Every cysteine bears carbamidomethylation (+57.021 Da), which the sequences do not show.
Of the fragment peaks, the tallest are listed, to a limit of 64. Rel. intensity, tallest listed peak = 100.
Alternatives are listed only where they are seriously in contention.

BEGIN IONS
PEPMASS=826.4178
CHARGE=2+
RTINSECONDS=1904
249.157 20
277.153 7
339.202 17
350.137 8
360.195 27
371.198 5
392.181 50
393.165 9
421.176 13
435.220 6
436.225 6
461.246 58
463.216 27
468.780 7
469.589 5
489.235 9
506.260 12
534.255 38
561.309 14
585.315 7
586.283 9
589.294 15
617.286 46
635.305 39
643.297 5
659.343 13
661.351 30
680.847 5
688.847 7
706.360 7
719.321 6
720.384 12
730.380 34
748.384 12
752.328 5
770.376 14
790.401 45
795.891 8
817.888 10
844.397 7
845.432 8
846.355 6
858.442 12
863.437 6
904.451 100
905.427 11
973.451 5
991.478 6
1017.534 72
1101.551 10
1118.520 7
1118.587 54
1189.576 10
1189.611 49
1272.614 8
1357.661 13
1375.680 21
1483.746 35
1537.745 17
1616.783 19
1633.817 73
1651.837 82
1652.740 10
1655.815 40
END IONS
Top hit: LYDAATLNETVTGQR
Reliability: 99%
Mods: none | Chemical formula: C70H114N20O26 | Calculated mass: 1650.8213 Da | Precursor error: -0.2 ppm | Organism: Caulobacter vibrioides | Observed mass: 1650.821 Da | Residues whose order the peaks leave open: L1-Y2, T10-V11, G13-R15
Fragment matches: 249.157 [a2] | 277.153 [b2] | 350.137 [YDA internal] | 360.195 [y3] | 392.181 [b3] | 435.220 [a4] | 461.246 [y4] | 463.216 [b4] | 506.260 [a5] | 534.255 [b5] | 617.286 [b6-H2O] | 635.305 [b6] | 661.351 [y6] | 730.380 [b7-H2O] | 748.384 [b7] | 790.401 [y7] | 904.451 [y8] | 973.451 [b9-H2O] | 991.478 [b9] | 1017.534 [y9] | 1101.551 [y10-NH3] | 1118.587 [y10] | 1189.611 [y11] | 1357.661 [y13-H2O] | 1375.680 [y13]

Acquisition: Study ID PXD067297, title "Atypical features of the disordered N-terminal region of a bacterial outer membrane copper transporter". The biological material was derived from Caulobacter vibrioides NA1000. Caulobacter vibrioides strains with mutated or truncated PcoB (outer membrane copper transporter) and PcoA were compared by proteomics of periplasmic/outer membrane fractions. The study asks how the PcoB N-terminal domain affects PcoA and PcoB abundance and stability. The sample: strain: NA1000; medium: PYE. enzyme=trypsin. MS instrument: timsTOF Pro.